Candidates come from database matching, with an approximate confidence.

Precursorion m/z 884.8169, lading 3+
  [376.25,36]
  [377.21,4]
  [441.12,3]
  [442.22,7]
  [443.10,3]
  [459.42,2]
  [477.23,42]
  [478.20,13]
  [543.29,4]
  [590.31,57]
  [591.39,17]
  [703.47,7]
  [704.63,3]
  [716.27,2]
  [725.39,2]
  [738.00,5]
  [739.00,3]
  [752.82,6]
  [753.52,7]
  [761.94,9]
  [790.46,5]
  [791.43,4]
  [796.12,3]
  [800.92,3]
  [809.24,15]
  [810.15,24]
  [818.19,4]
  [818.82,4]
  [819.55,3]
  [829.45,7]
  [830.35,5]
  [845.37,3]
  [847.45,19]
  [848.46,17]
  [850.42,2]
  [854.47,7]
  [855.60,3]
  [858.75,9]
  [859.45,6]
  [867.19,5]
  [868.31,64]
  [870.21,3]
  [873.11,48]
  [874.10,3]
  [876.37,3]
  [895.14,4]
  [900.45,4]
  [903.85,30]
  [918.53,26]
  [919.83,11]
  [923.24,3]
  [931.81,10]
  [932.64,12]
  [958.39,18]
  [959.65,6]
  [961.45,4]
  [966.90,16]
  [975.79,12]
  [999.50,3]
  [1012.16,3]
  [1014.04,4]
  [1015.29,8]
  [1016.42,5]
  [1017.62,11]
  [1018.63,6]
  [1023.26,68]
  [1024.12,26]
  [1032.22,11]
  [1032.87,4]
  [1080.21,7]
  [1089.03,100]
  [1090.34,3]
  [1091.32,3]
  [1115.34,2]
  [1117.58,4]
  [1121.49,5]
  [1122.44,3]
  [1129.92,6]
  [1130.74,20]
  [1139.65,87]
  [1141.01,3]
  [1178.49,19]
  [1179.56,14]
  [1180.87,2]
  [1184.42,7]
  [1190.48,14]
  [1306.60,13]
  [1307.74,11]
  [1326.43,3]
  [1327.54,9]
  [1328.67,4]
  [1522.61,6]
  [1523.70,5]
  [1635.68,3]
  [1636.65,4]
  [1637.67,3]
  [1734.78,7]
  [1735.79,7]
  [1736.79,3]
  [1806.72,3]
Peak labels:
y1 +K[+229.1629]: 376.25
y2 +T: 477.23
y3 +I: 590.31
y4 +L: 703.47
y5 +S: 790.46
y6 +G: 847.45
y7 +A: 918.53
y8 +V: 1017.62
y9 +I: 1130.74
y12++ +QN[+0.9840]T: 738.00
y13++ +Y: 819.55
b4: 716.27
b6 +LE: 958.39
b7 +G: 1015.29
b8 +Y: 1178.49
b9 +Q: 1306.60
b11 +N[+0.9840]T: 1522.61
b11++: 761.94
b12 +I: 1635.68
b13 +V: 1734.78
b13++: 868.31
b15++ +AG: 931.81
b16++ +S: 975.79
b17++ +L: 1032.22
b18++ +I: 1089.03
y7-H2O: 900.45
b11-H2O++: 752.82
b12-H2O++: 809.24
b13-H2O++: 858.75
b17-H2O++: 1023.26
b16-H2O++ or b16-NH3++: 966.90
y1 iso1: 377.21
y2 iso1: 478.20
y3 iso1: 591.39
y4 iso1: 704.63
b7 iso1: 1016.42
y8 iso1: 1018.63
b8 iso1: 1179.56
b9 iso1: 1307.74
b11 iso1: 1523.70
b13 iso1: 1735.79
Putative peptide: [+229.1629]-ELEDLEGYQN[+0.9840]TIVAGSLITK[+229.1629]
Confidence: 85%
Other contenders: [+229.1629]-ELEDLEGYQ[+0.9840]NTIVAGSLITK[+229.1629], 10%
Localization is not certain.
Mods: a TMT 6/10/11-plex tag on the N-terminus, deamidation on N10 and a TMT 6/10/11-plex tag on K20; Formula: C112[13C]8H196N24[15N]2O40; Theoretical neutral mass: 2651.4311 Da; Error: -0.8 ppm; Explained intensity: 60%; Backbone bonds with an ion: 14 of 19; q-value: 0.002; Source protein: Pre-mRNA-processing factor 40 homolog A (PRPF40A, O75400); Residues: 214-233

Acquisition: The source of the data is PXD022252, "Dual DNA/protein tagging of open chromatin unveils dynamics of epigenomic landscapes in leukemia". Source species: Homo sapiens. The study introduces iDAPT, a combined transposase/peroxidase method that tags DNA and proteins at accessible chromatin, and uses iDAPT-MS to identify proteins bound to open chromatin. It was applied to human leukemia cell lines, including granulocytic differentiation of acute promyelocytic leukemia cells. Conditions are multiplexed by TMT labelling within each run. Sample details: material: nuclear lysate; extract: streptavidin enrichment of biotin-tagged chromatin proteins. Digested with trypsin. Run on LTQ Orbitrap, fragmented with CID. Fragments were measured at unit resolution, so match them within 0.5 m/z.